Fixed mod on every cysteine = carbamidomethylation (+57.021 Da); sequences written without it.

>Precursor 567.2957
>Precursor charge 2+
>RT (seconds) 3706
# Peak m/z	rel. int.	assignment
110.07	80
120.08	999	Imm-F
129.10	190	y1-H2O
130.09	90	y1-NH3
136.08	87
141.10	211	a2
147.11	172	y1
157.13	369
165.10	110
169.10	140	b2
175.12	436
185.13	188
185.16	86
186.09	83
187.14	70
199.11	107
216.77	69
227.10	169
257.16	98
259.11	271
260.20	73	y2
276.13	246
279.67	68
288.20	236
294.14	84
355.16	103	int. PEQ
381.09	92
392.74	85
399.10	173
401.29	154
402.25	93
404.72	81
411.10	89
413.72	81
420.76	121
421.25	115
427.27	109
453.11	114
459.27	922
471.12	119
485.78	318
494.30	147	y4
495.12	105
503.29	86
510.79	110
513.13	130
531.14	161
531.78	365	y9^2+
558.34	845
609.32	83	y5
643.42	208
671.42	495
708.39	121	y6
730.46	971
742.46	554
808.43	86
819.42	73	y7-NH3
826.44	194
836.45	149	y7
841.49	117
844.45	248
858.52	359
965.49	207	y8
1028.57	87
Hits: {"APEQVDSFLK": "99%"}
Monoisotopic mass: 1132.5764 Da; Precursor error: +0.4 ppm; Intensity explained: 23%; Organism: Phaffia rhodozyma; Measured neutral mass: 1132.577 Da; Residues whose order the peaks leave open: S7-F8

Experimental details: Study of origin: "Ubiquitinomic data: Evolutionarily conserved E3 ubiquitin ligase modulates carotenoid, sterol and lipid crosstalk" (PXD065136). Material from Phaffia rhodozyma was analysed. The sample: strain: CBS 6938; material: cells; time: 12 h culture; extract: K-ε-GG ubiquitin remnant peptide enrichment. Proteolysis: trypsin. Fragmentation was carried out by HCD, with Q Exactive HF-X as the instrument.